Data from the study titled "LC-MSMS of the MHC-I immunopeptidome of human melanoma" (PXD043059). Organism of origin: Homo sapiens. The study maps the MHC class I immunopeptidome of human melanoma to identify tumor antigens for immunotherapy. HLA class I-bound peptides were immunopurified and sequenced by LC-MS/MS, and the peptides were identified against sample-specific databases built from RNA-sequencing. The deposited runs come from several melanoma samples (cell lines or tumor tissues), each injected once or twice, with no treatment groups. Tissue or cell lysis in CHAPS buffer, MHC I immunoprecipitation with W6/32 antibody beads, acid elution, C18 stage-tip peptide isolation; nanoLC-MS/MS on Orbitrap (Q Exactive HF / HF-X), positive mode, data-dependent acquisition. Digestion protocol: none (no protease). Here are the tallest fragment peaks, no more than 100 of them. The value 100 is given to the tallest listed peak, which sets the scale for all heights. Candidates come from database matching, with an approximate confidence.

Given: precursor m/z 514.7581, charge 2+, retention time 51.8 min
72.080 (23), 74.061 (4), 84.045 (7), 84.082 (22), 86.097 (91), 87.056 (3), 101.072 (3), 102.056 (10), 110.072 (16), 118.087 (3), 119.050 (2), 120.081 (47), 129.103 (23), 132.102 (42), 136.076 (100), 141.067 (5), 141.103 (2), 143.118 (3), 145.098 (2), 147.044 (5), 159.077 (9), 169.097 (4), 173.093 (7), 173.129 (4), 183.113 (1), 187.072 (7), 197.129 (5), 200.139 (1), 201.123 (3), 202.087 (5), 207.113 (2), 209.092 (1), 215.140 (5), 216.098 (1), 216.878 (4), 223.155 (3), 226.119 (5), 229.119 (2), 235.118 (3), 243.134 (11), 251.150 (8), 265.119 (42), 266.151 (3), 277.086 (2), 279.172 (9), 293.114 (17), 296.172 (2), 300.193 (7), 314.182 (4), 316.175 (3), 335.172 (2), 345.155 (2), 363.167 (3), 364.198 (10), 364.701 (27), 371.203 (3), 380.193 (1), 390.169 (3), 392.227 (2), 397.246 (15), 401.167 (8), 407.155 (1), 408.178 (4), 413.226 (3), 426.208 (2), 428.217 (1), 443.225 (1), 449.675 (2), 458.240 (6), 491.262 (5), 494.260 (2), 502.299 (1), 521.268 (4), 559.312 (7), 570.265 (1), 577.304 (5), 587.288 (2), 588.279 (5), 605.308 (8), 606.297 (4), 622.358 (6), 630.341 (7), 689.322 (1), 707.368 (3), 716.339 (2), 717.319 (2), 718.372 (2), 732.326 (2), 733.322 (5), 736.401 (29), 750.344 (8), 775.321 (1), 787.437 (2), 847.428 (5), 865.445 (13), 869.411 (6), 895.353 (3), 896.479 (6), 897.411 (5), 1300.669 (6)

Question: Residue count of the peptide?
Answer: 9 residues long.

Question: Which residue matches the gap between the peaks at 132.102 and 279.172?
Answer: The peaks are 147.070 apart, matching phenylalanine (F) with residue mass 147.068.

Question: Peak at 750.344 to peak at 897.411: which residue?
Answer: The spacing comes out at 147.067. That corresponds to phenylalanine (F), residue mass 147.068.

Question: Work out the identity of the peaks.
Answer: 136.076 Imm-Y; 86.097 Imm-L/I; 120.081 Imm-F; 265.119 a2+; 132.102 y1+; 736.401 y7+; 84.082 Imm-K-NH3; 293.114 b2+; 865.445 y8+; 102.056 Imm-E; 279.172 y2+; 750.344 b7+; 84.045 Imm-E-H2O; 622.358 y6+; 847.428 y8-H2O+; 733.322 b7-NH3+; 897.411 b8+; 588.279 b5-H2O+; 314.182 int NKA; 371.203 int NKAG; 87.056 Imm-N; 363.167 int AGSF; 494.260 y5+; 200.139 int KA; 216.098 int AGS; 443.225 int ENKA; 407.155 b3+

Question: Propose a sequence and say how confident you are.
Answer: YENKAGSFI
Certainty: 99%

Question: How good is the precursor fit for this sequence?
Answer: Calculated m/z: 514.7560; error: +4.1 ppm.